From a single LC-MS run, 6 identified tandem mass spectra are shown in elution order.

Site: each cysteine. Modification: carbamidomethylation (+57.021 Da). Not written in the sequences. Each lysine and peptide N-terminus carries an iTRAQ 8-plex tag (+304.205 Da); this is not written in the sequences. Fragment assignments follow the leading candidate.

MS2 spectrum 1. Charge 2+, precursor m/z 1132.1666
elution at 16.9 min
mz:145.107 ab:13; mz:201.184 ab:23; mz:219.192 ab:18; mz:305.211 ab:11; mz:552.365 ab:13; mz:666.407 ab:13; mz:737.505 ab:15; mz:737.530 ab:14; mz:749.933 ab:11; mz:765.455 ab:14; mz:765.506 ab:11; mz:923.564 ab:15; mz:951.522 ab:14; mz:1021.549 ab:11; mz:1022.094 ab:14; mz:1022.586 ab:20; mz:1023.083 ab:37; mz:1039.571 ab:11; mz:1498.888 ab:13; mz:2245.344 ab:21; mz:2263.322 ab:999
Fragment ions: 552.37: y2 +TK, 666.41: y3 +N, 765.46: y4 +V, 951.52: y6 +AD, 737.51: b1 +K, 923.56: b3 +GE, 1498.89: b8, 749.93: b8++, 2263.32: precursor, 305.21: cleaved tag
Match: KGEIYLADVNTK 0.90
Calculated mass: 2262.3352 Da | Order not shown by the fragments: G2-E3, I4-L6, A7-D8, T11-K12

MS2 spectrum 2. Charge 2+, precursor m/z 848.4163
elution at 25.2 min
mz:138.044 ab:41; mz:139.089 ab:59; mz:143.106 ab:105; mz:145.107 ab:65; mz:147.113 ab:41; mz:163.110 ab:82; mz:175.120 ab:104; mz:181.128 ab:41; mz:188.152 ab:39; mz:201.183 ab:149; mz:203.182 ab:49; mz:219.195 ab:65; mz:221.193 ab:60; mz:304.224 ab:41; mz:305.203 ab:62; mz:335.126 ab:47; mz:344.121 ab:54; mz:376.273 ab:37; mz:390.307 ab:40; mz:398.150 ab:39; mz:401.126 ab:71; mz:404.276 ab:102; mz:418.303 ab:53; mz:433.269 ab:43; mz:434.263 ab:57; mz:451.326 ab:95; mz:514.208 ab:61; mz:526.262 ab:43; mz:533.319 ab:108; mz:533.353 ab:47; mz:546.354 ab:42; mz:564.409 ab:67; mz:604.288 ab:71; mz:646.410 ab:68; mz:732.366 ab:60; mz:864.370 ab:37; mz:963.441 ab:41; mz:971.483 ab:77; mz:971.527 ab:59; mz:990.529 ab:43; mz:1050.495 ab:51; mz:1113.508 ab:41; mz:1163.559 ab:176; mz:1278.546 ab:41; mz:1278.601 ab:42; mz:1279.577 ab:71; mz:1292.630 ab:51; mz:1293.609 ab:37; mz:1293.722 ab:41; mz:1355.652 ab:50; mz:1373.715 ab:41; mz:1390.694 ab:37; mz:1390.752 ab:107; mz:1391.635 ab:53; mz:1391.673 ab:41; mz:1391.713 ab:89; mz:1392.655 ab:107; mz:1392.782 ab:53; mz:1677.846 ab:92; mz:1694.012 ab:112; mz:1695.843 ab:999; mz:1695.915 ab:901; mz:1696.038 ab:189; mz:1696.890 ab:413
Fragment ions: 175.12: y1 +R, 604.29: y4 +HYE, 864.37: y6 +ME, 963.44: y7 +V, 1163.56: y9 +LS, 1278.60: y10 +D, 418.30: b1 +L, 533.32: b2 +D, 646.41: b3 +L, 390.31: a1
Match: LDLSVMEHYER 0.90
Calculated mass: 1694.8605 Da | Order not shown by the fragments: M6-E7, H8-E10

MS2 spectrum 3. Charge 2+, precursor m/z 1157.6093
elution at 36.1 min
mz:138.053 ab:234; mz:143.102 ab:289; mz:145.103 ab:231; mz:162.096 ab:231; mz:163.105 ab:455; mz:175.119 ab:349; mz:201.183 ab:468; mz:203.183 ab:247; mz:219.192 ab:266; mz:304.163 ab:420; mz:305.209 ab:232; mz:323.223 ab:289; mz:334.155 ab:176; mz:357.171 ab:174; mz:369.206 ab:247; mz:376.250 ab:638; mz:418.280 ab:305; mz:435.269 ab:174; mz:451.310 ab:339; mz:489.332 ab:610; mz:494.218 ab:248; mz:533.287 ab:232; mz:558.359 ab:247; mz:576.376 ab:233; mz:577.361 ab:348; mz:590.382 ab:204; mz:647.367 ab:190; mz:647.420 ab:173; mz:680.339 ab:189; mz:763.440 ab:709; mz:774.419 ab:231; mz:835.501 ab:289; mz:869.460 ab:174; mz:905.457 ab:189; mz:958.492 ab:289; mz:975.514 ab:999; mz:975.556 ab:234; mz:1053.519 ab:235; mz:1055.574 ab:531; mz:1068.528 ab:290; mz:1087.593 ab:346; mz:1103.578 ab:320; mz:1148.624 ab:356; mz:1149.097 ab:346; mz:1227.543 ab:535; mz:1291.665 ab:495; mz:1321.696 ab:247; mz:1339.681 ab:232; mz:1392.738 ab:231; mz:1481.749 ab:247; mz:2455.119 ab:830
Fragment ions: 175.12: y1 +R, 435.27: y3 +LF, 763.44: y6 +LTN, 975.51: y8 +PD, 1103.58: y9 +Q, 1291.67: y11 +TS, 1392.74: y12 +T, 376.25: b1 +A, 489.33: b2 +L, 576.38: b3 +S, 647.42: b4 +A, 835.50: b6 +TS, 1339.68: b11, 958.49: y8-NH3, 558.36: b3-H2O, 1321.70: b11-H2O, 1148.62: precursor-H2O++, 1149.10: precursor-NH3++, 305.21: cleaved tag
Match: ALSATSSTTSQPDLTNLFR 0.99
Calculated mass: 2313.2119 Da | Order not shown by the fragments: T5-S6, T9-S10, P12-D13, L14-N16, L17-F18

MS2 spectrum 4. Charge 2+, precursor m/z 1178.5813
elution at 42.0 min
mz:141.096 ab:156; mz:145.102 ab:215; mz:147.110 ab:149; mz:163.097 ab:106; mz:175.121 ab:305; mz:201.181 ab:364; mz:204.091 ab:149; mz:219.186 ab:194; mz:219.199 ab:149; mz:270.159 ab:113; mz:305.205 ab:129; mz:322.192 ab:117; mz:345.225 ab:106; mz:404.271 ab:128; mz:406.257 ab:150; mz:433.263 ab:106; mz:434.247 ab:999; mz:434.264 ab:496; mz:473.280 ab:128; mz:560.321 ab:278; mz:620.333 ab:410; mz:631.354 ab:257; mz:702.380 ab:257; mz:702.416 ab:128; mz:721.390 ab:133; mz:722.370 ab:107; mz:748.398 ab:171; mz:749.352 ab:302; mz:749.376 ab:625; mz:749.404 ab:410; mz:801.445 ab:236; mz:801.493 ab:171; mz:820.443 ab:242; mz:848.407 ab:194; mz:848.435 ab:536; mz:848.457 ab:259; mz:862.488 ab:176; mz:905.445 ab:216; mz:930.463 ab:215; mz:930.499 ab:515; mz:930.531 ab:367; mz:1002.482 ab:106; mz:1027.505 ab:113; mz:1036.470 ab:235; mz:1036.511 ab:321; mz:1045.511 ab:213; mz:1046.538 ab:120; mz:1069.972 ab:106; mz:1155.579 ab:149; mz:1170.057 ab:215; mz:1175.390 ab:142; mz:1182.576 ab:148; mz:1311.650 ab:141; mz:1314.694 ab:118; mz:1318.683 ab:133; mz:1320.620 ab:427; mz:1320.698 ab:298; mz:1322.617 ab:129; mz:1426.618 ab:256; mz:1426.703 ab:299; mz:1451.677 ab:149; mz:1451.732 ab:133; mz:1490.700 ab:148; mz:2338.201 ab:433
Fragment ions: 175.12: y1 +R, 345.23: y3 +GI, 473.28: y4 +Q, 560.32: y5 +S, 631.35: y6 +A, 702.38: y7 +A, 801.45: y8 +V, 930.50: y9 +E, 1045.51: y10 +D, 1320.62: y12 +FQ, 1451.68: y13 +M, 434.25: b1 +E, 620.33: b2 +W, 749.38: b3 +E, 848.44: b4 +V, 905.45: b5 +G, 1036.51: b6 +M, 1311.65: b8 +FQ, 1426.70: b9 +D, 1027.51: y10-H2O, 1155.58: y11-H2O, 1490.70: y14-H2O, 406.26: a1, 721.39: a3, 820.44: a4, 1170.06: precursor-NH3++
Match: EWEVGMFQDEVAASQGIR 0.99
Calculated mass: 2355.1472 Da | Order not shown by the fragments: F7-Q8, G16-I17

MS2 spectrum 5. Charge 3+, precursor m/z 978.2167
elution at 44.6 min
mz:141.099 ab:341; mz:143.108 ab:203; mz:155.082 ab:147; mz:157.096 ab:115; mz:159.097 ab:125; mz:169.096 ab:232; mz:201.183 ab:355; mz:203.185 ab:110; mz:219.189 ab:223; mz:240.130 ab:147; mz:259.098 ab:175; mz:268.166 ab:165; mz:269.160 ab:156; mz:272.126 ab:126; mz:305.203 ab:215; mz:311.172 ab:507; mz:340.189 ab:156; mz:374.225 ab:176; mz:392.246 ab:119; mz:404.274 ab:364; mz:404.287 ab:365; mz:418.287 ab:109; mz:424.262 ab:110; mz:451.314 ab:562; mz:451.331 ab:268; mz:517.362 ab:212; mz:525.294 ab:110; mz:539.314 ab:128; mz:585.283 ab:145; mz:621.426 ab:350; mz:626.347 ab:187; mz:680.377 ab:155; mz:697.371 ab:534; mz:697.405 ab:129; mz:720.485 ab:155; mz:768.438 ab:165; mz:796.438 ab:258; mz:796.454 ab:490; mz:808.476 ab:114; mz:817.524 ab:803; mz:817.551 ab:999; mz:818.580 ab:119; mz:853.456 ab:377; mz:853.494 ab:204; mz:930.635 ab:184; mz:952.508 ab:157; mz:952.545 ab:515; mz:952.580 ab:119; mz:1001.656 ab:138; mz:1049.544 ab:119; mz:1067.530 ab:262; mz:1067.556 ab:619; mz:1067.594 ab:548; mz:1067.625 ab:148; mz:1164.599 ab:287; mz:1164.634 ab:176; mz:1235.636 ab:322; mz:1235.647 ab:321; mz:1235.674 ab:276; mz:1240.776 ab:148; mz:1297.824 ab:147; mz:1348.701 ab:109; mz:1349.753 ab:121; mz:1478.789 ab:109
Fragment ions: 451.31: y1 +K, 621.43: y3 +AV, 720.49: y4 +V, 817.55: y5 +P, 930.64: y6 +I, 1001.66: y7 +A, 1240.78: y10 +PAA, 1297.82: y11 +G, 392.25: b1 +S, 539.31: b2 +F, 626.35: b3 +S, 697.37: b4 +A, 796.45: b5 +V, 853.46: b6 +G, 952.55: b7 +V, 1067.56: b8 +D, 1164.63: b9 +P, 1235.65: b10 +A, 1348.70: b11 +I, 1049.54: b8-H2O, 268.17: internal PVA, 272.13: internal GVD, 311.17: internal GVGP, 424.26: internal PAAAI
Match: SFSAVGVDPAIMGVGPAAAIPVAVK 0.99
Calculated mass: 2931.6717 Da | Order not shown by the fragments: M12-V14, P16-A18, A23-V24

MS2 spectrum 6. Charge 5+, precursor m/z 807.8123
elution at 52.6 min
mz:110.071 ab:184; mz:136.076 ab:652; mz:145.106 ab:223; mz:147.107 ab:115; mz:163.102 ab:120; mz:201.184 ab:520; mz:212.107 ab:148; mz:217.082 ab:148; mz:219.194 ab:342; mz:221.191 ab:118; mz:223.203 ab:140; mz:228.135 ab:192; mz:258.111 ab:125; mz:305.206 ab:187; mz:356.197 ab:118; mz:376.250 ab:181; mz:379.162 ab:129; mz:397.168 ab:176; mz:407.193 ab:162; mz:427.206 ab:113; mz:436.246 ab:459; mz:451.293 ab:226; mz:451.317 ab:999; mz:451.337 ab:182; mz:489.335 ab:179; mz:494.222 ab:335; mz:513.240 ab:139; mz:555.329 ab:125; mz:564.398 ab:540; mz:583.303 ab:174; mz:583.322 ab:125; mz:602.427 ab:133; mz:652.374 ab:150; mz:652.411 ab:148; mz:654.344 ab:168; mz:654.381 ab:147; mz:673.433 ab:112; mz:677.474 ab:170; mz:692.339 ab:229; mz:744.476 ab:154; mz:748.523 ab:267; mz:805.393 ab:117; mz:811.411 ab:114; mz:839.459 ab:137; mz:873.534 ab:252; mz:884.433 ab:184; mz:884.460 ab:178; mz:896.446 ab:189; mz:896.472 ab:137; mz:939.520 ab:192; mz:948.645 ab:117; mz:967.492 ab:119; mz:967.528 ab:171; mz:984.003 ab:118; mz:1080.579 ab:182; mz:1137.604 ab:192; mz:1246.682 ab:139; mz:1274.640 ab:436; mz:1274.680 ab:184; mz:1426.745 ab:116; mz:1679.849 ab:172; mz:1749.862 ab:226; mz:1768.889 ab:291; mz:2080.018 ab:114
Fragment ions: 451.32: y1 +K, 564.40: y2 +L, 677.47: y3 +L, 748.52: y4 +A, 948.65: y6 +SL, 436.25: b1 +M, 583.32: b2 +F, 654.34: b3 +A, 839.46: b6 +GAG, 896.47: b7 +G, 967.49: b8 +A, 1080.58: b9 +L, 1137.60: b10 +G, 1274.68: b11 +H, 884.43: b16++, 1679.85: b31++, 1749.86: b16-H2O, 555.33: a2, 217.08: internal SE, 228.14: internal QV, 258.11: internal EQ, 397.17: internal PPDS, 407.19: internal PPPD, 494.22: internal PPPDS, 110.07: imm H, 136.08: imm Y
Match: MFAGAGGALGHPPPDSPTLDSSEQVYISSLALLK 0.90
Calculated mass: 4034.1284 Da | Order not shown by the fragments: G4-G6, P12-S16, P17-S28, S29-L30

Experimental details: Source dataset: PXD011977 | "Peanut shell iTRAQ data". Sample organism: Arachis hypogaea. Protease: trypsin. MS instrument: TripleTOF 5600.